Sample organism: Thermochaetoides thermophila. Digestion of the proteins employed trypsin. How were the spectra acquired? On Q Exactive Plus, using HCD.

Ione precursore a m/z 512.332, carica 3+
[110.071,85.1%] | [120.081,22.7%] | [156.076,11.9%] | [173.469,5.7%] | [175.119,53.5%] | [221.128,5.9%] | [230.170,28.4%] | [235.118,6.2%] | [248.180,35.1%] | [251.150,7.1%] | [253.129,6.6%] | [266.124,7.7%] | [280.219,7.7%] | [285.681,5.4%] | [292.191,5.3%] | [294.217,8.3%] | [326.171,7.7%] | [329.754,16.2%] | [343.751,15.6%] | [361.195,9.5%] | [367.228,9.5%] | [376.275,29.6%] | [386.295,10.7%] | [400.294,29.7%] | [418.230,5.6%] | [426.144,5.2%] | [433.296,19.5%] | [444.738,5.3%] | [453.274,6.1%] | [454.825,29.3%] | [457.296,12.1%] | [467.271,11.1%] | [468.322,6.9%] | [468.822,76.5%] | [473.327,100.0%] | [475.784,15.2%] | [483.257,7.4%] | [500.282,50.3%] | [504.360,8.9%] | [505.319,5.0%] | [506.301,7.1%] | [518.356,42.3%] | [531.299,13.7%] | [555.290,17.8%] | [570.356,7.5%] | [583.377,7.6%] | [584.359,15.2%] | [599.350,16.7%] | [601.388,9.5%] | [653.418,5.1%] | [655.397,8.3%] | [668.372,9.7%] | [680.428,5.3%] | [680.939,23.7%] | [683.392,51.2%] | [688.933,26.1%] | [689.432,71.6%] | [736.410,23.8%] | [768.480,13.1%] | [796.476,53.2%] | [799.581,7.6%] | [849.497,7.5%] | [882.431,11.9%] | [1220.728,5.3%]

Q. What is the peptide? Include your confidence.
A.
  [TMT6plex]-K[TMT6plex]VLHVPIDR | 99%

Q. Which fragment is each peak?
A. imm. H 110.071 | y1+ 175.119 | whole tag 230.170 | b1++ 294.217 | int PID 326.171 | b2++ 343.751 | b3++ 400.294 | b4++ 468.822 | y4-NH3+ 483.257 | y4+ 500.282 | b5++ 518.356 | y5+ 599.350 | b8++ 680.939 | y6+ 736.410 | b3+ 799.581 | y7+ 849.497
Likely co-fragmented peptide: [TMT6plex]-GLGPELHQPK[TMT6plex] (3+, m/z 511.98): y1+ 376.275 | b3+ 457.296 | y2+ 473.327 | y3+ 601.388 | b5+ 683.392 | b6+ 796.476